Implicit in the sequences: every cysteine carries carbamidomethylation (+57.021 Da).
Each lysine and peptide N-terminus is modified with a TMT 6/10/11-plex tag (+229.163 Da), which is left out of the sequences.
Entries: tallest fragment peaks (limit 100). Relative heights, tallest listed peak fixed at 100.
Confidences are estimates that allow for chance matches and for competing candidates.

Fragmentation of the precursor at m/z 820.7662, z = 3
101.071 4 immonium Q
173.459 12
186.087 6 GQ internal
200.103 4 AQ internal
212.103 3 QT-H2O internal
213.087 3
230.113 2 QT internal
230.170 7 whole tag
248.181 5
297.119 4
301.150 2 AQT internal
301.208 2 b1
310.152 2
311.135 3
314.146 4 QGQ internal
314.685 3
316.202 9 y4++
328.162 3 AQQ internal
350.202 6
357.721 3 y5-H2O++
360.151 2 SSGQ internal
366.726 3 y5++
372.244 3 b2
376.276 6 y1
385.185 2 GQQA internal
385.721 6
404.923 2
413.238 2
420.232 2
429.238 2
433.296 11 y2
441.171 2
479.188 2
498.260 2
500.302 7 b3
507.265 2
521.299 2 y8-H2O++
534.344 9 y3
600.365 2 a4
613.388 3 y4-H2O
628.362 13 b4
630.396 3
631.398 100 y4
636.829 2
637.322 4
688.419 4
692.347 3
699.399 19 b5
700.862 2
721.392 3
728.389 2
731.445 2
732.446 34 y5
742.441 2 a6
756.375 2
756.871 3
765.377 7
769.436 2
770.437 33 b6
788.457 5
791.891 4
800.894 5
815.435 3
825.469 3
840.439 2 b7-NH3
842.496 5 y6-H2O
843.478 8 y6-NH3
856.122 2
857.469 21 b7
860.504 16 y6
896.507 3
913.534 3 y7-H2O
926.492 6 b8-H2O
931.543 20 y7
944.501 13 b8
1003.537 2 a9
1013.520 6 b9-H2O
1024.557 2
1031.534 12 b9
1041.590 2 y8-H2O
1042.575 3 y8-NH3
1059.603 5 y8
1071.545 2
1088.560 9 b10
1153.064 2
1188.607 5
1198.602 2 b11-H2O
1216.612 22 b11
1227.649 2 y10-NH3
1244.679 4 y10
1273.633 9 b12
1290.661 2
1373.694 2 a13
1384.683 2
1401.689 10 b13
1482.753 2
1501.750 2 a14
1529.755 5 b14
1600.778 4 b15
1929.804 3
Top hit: AAQQAASSSGQGQQAQTPTGK
Match confidence: confident, 99%
Modifications: only the fixed ones
Chemical formula: C95[13C]8H172N30[15N]2O37
Precursor error: -0.1 ppm
Share of listed intensity explained: 78%
Cleavages seen: 20 of 20
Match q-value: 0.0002
From protein: Casein kinase I isoform alpha (CSNK1A1, P48729)
Taxon: Homo sapiens
Residues the ladder does not order: none

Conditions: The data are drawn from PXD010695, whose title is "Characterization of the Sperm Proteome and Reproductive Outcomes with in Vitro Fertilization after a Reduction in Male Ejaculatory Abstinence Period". Species: Homo sapiens. Conditions of this sample: material: sperm from semen; clinical group: normal. The digest was prepared with trypsin. Tandem mass spectra were obtained on Orbitrap Fusion by means of HCD fragmentation.